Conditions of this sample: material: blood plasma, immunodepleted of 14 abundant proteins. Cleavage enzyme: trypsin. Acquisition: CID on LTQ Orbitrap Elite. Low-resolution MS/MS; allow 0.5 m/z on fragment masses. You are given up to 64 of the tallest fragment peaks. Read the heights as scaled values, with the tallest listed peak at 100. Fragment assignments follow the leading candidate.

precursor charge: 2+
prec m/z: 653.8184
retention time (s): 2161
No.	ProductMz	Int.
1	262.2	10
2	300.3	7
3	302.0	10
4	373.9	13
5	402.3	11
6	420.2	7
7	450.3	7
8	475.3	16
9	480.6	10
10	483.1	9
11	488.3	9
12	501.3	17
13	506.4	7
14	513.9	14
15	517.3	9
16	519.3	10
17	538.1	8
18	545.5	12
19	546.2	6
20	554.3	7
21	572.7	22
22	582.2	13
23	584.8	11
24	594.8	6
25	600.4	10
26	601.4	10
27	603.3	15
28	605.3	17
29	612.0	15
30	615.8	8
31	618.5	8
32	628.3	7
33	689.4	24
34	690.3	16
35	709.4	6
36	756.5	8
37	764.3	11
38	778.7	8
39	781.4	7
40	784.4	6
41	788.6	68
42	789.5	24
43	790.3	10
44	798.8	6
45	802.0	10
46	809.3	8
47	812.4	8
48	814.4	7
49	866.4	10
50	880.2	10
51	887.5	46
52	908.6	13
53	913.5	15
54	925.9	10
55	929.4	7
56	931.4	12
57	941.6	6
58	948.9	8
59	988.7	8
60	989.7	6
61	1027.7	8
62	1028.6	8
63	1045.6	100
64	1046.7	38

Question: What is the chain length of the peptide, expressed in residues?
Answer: 12 residues in total.

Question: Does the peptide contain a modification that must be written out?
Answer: Yep: carbamidomethylation on C2.

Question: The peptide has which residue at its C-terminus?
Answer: That is lysine (K).

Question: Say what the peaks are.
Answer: b(2) or y(2) (262.2), b(4)-18 (402.3), b(4) (420.2), y(4) (475.3), b(5)-18 (501.3), b(5) (519.3), b(6)-18 (600.4), b(6) (618.5), y(6) (689.4), y(7) (788.6), y(7) iso1 (789.5), b(8)-18 (814.4), y(8) (887.5), b(9)-18 (913.5), b(9) (931.4), y(9) (988.7), y(10) (1045.6), y(10) iso1 (1046.7)

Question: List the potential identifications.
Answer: TC[Carbamidomethyl]GTVVDVVNDK [high]